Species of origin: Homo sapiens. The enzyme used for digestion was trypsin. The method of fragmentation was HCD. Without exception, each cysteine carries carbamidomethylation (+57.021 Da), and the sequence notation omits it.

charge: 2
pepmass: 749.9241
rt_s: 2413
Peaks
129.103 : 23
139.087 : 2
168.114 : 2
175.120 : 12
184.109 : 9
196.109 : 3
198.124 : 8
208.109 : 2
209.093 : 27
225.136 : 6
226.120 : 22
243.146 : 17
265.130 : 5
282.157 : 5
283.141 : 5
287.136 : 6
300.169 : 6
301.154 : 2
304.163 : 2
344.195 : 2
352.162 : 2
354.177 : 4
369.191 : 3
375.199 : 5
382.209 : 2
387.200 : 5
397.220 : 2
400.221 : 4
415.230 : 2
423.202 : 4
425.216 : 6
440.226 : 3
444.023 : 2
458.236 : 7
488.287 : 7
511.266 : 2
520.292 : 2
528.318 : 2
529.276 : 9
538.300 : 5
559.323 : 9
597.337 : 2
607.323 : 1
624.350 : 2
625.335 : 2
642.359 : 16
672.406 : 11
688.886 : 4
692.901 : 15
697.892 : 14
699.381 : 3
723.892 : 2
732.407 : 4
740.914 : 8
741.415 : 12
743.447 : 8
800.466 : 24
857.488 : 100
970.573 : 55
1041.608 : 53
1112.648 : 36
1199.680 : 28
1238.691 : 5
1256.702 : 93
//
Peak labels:
175.120,y1
304.163,y2
375.199,y3
488.287,y4
559.323,y5
672.406,y6
743.447,y7
800.466,y8
857.488,y9
970.573,y10
1041.608,y11
1112.648,y12
1199.680,y13
1256.702,y14
692.901,y15++
243.146,b2
300.169,b3
387.200,b4
458.236,b5
529.276,b6
642.359,b7
699.381,b8
287.136,y2-NH3
1238.691,y14-H2O
225.136,b2-H2O
226.120,b2-NH3
282.157,b3-H2O
283.141,b3-NH3
369.191,b4-H2O
440.226,b5-H2O
511.266,b6-H2O
624.350,b7-H2O
625.335,b7-NH3
740.914,precursor-H2O++
741.415,precursor-NH3++
344.195,KGSA internal
Best candidate: NKGSAALGGALALAER
Est. probability: 99%
Modified residues: none | Calculated mass: 1497.8263 Da | Bond coverage: 15 of 15 | From protein: Mitotic-spindle organizing protein 2B (MZT2B, Q6NZ67) | Residues: 109-124 | Residues whose order the peaks leave open: none